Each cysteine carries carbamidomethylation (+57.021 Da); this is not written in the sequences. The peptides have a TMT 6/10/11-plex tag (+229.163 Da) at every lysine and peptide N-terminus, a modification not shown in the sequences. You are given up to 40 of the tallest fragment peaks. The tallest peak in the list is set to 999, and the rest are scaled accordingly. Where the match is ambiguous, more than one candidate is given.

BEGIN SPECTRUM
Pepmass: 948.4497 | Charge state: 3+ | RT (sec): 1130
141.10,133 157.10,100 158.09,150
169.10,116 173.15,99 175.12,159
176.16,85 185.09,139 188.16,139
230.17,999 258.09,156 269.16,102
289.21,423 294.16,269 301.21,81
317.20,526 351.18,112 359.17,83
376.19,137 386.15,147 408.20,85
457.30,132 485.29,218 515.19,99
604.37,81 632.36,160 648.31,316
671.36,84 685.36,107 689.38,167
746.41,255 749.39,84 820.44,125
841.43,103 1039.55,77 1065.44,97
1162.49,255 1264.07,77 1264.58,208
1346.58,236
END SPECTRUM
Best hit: SPAFGGPGRPSEQPSPCQEGSQGGSR (probable)
Mods: only the fixed ones; Molecular formula: C114[13C]4H184N37[15N]O42S; Calculated monoisotopic mass: 2842.3256 Da; Precursor error: +0.6 ppm; Bonds covered: 12 of 25; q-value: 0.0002; From protein: Protein capicua homolog (Cic, A0A8I6APH0); Protein positions: 425-450; Taxon: Rattus norvegicus; Order not shown by the fragments: P2-A3, P7-E12, P14-S15, C17-E19, G20-Q22, G23-S25
Interpreted peaks: 141.10 [int PA-CO]; 157.10 [int PS-CO]; 158.09 [y1-NH3]; 169.10 [int PA]; 175.12 [y1]; 185.09 [int PS]; 230.17 [intact tag]; 258.09 [int PC]; 289.21 [a1]; 317.20 [b1]; 359.17 [y4-NH3]; 376.19 [y4]; 386.15 [int PCQ]; 457.30 [a3]; 485.29 [b3]; 515.19 [int PCQE]; 604.37 [a4]; 632.36 [b4]; 648.31 [y7]; 685.36 [b12(2+)]; 689.38 [b5]; 746.41 [b6]; 749.39 [b13(2+)]; 841.43 [b15(2+)]; 1039.55 [b9-NH3]; 1065.44 [y10]; 1162.49 [y11]; 1264.07 [y25(2+)]; 1264.58 [y25(2+)+i]; 1346.58 [y13]

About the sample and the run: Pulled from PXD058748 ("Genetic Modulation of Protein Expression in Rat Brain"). Source species: Rattus norvegicus. Sample details: material: whole brain. Digestion: trypsin. The fragmentation method was HCD, and the measurements were made on Orbitrap Fusion.